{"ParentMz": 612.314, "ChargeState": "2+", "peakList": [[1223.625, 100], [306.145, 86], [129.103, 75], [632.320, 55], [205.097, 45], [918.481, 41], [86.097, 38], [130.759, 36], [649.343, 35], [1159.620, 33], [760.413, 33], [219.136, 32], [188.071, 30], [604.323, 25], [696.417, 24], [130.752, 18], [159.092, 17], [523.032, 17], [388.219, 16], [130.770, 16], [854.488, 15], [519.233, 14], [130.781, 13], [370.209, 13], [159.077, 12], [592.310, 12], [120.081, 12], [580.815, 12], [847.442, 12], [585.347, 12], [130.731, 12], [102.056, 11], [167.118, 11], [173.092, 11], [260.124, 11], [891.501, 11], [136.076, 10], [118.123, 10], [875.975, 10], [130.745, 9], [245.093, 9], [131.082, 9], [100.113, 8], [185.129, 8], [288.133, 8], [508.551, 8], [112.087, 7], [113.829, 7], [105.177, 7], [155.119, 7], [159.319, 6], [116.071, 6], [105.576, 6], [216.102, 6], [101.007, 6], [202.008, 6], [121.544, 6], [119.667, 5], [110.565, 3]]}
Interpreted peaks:
| m/z | ion |
|---|---|
| 86.097 | L/I immonium |
| 112.087 | R-17 immonium |
| 159.092 | W immonium |
| 205.097 | y1 |
| 260.124 | internal-SAT |
| 288.133 | y2-18 |
| 306.145 | y2 |
| 388.219 | internal-KSAT |
| 519.233 | b4 |
| 592.310 | y5 |
| 604.323 | a5 |
| 632.320 | b5 |
| 696.417 | b6-64 |
| 760.413 | b6 |
| 847.442 | b7 |
| 854.488 | b8-64 |
| 918.481 | b8 |
| 1223.625 | prec |
Proposed peptide: RTM[Oxidation]NIKSATW - high
Modified residues: oxidation on M3
Calculated mass: 1222.6128 Da
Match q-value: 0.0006
Species: Homo sapiens
Precursor neutral mass: 1222.613 Da
Residues whose order the peaks leave open: R1-N4

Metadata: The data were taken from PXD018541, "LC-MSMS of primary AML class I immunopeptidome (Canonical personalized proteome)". Origin (species): Homo sapiens. About 98 million thawed leukemic blasts were snap-frozen. MHC class I peptides were immunopurified and analysed by label-free LC-MS/MS on a Q Exactive HF, mostly in two technical replicates per sample. Experimental condition: material: leukemic blasts; clinical group: acute myeloid leukemia; extract: MHC class I peptides. Keep in mind that nobody digested this sample with a protease before measuring it. Instrument = Q Exactive HF.